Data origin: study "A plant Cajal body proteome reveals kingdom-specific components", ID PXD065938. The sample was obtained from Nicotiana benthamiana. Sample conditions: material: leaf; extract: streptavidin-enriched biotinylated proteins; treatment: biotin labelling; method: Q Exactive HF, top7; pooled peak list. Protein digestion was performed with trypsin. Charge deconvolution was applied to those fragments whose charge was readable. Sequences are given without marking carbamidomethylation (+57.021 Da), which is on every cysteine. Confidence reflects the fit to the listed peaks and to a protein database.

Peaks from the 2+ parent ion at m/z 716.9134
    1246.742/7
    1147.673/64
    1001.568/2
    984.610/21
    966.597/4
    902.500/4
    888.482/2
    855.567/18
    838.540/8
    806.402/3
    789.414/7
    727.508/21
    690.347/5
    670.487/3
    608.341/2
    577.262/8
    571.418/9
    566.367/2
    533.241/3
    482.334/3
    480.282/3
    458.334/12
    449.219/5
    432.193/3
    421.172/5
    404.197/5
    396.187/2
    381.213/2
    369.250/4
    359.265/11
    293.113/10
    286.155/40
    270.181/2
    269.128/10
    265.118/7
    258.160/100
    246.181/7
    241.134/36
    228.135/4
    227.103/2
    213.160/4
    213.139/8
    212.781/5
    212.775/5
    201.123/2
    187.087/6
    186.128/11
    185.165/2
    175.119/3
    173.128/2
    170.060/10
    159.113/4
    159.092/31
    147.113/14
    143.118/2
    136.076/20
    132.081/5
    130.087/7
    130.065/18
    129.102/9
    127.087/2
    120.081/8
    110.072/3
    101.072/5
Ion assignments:
| m/z | ion |
|---|---|
| 147.11 | y1 |
| 246.18 | y2 |
| 359.27 | y3 |
| 458.33 | y4 |
| 571.42 | y5 |
| 670.49 | y6 |
| 727.51 | y7 |
| 855.57 | y8 |
| 984.61 | y9 |
| 1147.67 | y10 |
| 1246.74 | y11 |
| 286.16 | b2 |
| 449.22 | b3 |
| 129.10 | y1-H2O |
| 130.09 | y1-NH3 |
| 838.54 | y8-NH3 |
| 966.60 | y9-H2O |
| 258.16 | a2 |
| 185.17 | int(VI-CO) |
| 213.16 | int(VI) |
| 265.12 | int(YE-CO) |
| 270.18 | int(GVI) |
| 293.11 | int(YE) |
| 369.25 | int(GVIV) |
| 421.17 | int(YEQ) |
| 101.07 | Imm-Q |
| 136.08 | Imm-Y |
| 159.09 | Imm-W |
Interpretation: WVYEQGVIVLVK, probability 0.99
Calculated monoisotopic mass: 1431.8126 Da | Mass error: -0.2 ppm | Matched intensity: 69% | Cleavages seen: 11 of 11 | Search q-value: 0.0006 | Source protein: Methylecgonone reductase-like (LOC104224214, A0A1U7WIQ0) | Neutral mass: 1431.812 Da | Residues whose order the peaks leave open: none